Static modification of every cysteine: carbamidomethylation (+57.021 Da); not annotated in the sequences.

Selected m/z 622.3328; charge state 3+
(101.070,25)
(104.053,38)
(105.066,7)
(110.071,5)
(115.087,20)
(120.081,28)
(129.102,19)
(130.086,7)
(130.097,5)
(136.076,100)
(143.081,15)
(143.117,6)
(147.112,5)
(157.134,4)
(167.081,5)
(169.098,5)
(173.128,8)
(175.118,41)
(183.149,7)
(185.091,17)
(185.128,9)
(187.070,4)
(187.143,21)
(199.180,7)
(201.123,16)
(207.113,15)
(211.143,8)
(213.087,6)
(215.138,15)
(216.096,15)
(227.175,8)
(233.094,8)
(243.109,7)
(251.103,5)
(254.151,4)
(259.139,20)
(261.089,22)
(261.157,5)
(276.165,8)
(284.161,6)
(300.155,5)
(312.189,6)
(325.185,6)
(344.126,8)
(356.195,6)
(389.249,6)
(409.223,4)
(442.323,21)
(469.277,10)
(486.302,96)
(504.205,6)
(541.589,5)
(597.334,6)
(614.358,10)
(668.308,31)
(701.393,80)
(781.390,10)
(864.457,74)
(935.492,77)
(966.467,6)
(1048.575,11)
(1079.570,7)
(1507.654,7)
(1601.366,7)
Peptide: AAMETLSIIAYSQPITR 0.99
Modified residues: none
Calculated monoisotopic mass: 1863.9764 Da
Error: +0.1 ppm
Cleavages seen: 11 of 16
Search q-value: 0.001
Order not fixed by the main ion series: M3-T5, L6-I8
Peaks accounted for: 136.08 is Imm-Y; 486.30 is y4; 701.39 is y6; 935.49 is y8; 864.46 is y7; 175.12 is y1; 104.05 is Imm-M; 101.07 is Imm-Q; 261.09 is int(ME); 187.14 is int(TL-CO); 259.14 is y2-NH3; 115.09 is a2; 201.12 is int(LS); 216.10 is int(SQ); 215.14 is int(TL); 143.08 is b2; 1048.58 is y9; 469.28 is y4-NH3; 614.36 is y5; 185.13 is int(IA); 173.13 is int(LS-CO); 211.14 is int(PI); 233.09 is int(ME-CO); 276.17 is y2; 227.18 is int(II); 183.15 is int(PI-CO); 199.18 is int(II-CO); 312.19 is int(PIT); 389.25 is y3; 597.33 is y5-NH3; 504.21 is b5; 251.10 is int(YS); 157.13 is int(IA-CO)

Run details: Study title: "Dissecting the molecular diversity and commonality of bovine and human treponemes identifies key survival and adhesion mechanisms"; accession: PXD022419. The peptides come from proteins digested with trypsin. The data come from Q Exactive.